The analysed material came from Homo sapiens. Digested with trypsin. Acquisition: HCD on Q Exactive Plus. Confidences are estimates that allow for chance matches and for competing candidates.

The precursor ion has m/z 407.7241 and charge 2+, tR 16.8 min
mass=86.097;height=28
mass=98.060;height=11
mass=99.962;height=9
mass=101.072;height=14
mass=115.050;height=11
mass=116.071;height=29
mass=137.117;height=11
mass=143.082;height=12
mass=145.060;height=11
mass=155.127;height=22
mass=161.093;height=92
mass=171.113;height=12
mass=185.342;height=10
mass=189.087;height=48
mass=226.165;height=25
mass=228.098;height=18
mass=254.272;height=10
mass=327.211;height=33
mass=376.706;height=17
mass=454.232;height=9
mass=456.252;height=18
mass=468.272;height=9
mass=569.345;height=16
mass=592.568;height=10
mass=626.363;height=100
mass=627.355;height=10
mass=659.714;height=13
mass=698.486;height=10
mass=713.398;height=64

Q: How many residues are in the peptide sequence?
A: 8 residues.

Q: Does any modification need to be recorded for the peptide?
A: Yes, the peptide has a heavy SILAC label on K8.

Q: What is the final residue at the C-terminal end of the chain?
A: Lysine (K).

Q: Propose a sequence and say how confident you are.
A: {"TSGLETAK(+8)": 0.99}

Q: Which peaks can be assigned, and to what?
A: y6 626.363, a2 161.093, y7 713.398, b2 189.087, y3 327.211, immonium L/I 86.097, y2 226.165, y1 155.127, b3-H2O 228.098, y4 456.252, y5 569.345, GL internal 171.113, y1-H2O 137.117, SG internal 145.060